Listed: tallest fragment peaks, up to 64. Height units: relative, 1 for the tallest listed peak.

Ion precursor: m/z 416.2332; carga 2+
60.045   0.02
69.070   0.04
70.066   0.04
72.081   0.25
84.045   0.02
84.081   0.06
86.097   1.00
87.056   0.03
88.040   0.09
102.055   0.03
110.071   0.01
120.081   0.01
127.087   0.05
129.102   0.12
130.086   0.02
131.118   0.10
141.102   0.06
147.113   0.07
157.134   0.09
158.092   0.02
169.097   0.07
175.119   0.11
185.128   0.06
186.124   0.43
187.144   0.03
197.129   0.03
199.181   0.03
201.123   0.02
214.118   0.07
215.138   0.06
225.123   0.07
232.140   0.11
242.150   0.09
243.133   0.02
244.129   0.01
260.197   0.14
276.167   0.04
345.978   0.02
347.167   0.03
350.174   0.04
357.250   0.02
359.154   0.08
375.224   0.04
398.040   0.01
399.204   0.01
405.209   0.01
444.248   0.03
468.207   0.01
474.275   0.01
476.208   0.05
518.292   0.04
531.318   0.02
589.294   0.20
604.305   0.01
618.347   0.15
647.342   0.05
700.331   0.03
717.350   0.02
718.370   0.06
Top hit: IAELETR
Confidence in the match: probable, 95%
Not ruled out: none found
Chemical formula: C35H62N10O13
Precursor error: +2.5 ppm
From protein: UPF0502 protein PA3453 (PA3453, Q9HYF3)
Protein's organism: Pseudomonas aeruginosa
Precursor neutral mass: 830.452 Da
Stretches of unproven order: none
Fragment annotation: 84.045 is Imm-E-H2O, 86.097 is Imm-L/I, 102.055 is Imm-E, 157.134 is a2, 158.092 is y1-NH3, 175.119 is y1, 185.128 is b2, 276.167 is y2, 405.209 is y3, 518.292 is y4, 647.342 is y5, 718.370 is y6

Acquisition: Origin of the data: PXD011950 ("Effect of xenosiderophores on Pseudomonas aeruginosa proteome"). Material from Pseudomonas aeruginosa PAO1 was analysed. Experimental condition: strain: PAO1; material: cell lysate; medium: iron-starvation medium. Cleavage enzyme: trypsin. Data were collected on Q Exactive.